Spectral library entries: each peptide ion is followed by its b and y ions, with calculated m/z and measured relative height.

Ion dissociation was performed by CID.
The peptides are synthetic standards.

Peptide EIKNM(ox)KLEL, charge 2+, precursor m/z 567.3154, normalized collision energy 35
> 243.134	44 "b2"
> 437.247	11 "b7++"
> 446.252	67 "y7++"
> 502.324	89 "y4"
> 502.794	100 "y8++"
> 760.402	22 "b6"
> 763.402	33 "y6"
> 873.486	22 "b7"
> 891.497	11 "y7"

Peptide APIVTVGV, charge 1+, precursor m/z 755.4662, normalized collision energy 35
> 274.176	2 "y3"
> 282.181	12 "b3"
> 375.224	5 "y4"
> 381.250	25 "b4"
> 474.292	12 "y5"
> 482.297	29 "b5"
> 581.366	100 "b6"
> 638.387	29 "b7"

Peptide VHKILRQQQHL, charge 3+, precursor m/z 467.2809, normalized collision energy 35
> 237.135	31 "b2"
> 269.161	3 "y2"
> 365.230	2 "b3"
> 405.222	2 "y6++"
> 438.282	1 "b7++"
> 461.764	4 "y7++"
> 478.314	1 "b4"
> 502.312	4 "b8++"
> 518.307	30 "y8++"
> 566.341	5 "b9++"
> 582.354	100 "y9++"
> 634.870	15 "b10++"
> 650.883	5 "y10++"

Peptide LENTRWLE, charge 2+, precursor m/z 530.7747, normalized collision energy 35
> 243.134	39 "b2"
> 261.145	15 "y2"
> 357.177	4 "b3"
> 400.706	12 "b6++"
> 409.711	3 "y6++"
> 447.224	16 "y3"
> 457.248	65 "b7++"
> 458.225	4 "b4"
> 474.233	4 "y7++"
> 603.325	12 "y4"
> 614.326	35 "b5"
> 704.373	14 "y5"
> 800.405	37 "b6"
> 818.416	100 "y6"
> 913.489	78 "b7"
> 947.458	5 "y7"

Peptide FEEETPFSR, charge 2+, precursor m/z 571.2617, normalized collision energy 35
> 175.119	6 "y1"
> 253.640	2 "y4++"
> 262.151	2 "y2"
> 277.118	39 "b2"
> 406.161	11 "b3"
> 409.219	2 "y3"
> 433.206	5 "y7++"
> 497.727	2 "y8++"
> 506.272	61 "y4"
> 535.203	14 "b4"
> 607.320	32 "y5"
> 636.251	16 "b5"
> 733.304	1 "b6"
> 736.362	29 "y6"
> 865.405	100 "y7"
> 880.372	1 "b7"
> 967.404	2 "b8"
> 994.448	4 "y8"

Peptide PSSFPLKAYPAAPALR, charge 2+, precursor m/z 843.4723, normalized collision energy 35
> 272.124	2 "b3"
> 419.193	5 "b4"
> 429.745	1 "y8++"
> 456.293	14 "y4"
> 516.245	3 "b5"
> 527.330	4 "y5"
> 529.311	5 "y10++"
> 585.853	1 "y11++"
> 598.367	4 "y6"
> 615.830	1 "b12++"
> 629.329	5 "b6"
> 634.380	33 "y12++"
> 695.420	94 "y7"
> 699.874	2 "b14++"
> 707.914	14 "y13++"
> 751.430	11 "y14++"
> 756.417	2 "b15++"
> 757.424	20 "b7"
> 794.946	15 "y15++"
> 828.461	21 "b8"
> 858.483	71 "y8"
> 929.520	100 "y9"
> 991.525	32 "b9"
> 1057.615	29 "y10"
> 1159.615	3 "b11"
> 1170.699	9 "y11"
> 1230.652	14 "b12"
> 1267.752	77 "y12"
> 1414.821	2 "y13"
> 1501.853	1 "y14"
> 1511.826	5 "b15"

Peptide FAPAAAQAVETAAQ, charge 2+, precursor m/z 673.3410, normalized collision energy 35
> 218.114	9 "y2"
> 219.113	1 "b2"
> 289.151	5 "y3"
> 316.166	3 "b3"
> 387.203	8 "b4"
> 390.198	21 "y4"
> 458.240	12 "b5"
> 519.241	83 "y5"
> 529.277	23 "b6"
> 618.309	39 "y6"
> 657.336	39 "b7"
> 689.346	32 "y7"
> 728.373	38 "b8"
> 817.405	24 "y8"
> 827.441	100 "b9"
> 888.442	20 "y9"
> 956.484	32 "b10"
> 959.479	12 "y10"
> 1030.516	1 "y11"
> 1057.531	11 "b11"
> 1127.569	3 "y12"
> 1128.568	32 "b12"
> 1198.606	8 "y13"
> 1199.605	65 "b13"

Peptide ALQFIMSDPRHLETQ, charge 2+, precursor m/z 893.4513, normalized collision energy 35
> 313.187	6 "b3"
> 460.255	17 "b4"
> 490.251	2 "y4"
> 498.249	2 "y8++"
> 573.340	16 "b5"
> 607.285	2 "y10++"
> 627.310	6 "y5"
> 648.830	7 "b11++"
> 663.827	4 "y11++"
> 704.380	19 "b6"
> 705.372	14 "b12++"
> 737.361	17 "y12++"
> 769.893	54 "b13++"
> 783.411	5 "y6"
> 791.412	6 "b7"
> 801.391	15 "y13++"
> 820.417	49 "b14++"
> 857.933	5 "y14++"
> 880.464	100 "y7"
> 906.439	6 "b8"
> 995.490	14 "y8"
> 1082.522	29 "y9"
> 1159.593	8 "b10"
> 1213.563	54 "y10"
> 1296.652	8 "b11"
> 1326.647	15 "y11"
> 1409.736	9 "b12"
> 1473.715	9 "y12"
> 1538.778	4 "b13"
> 1639.826	2 "b14"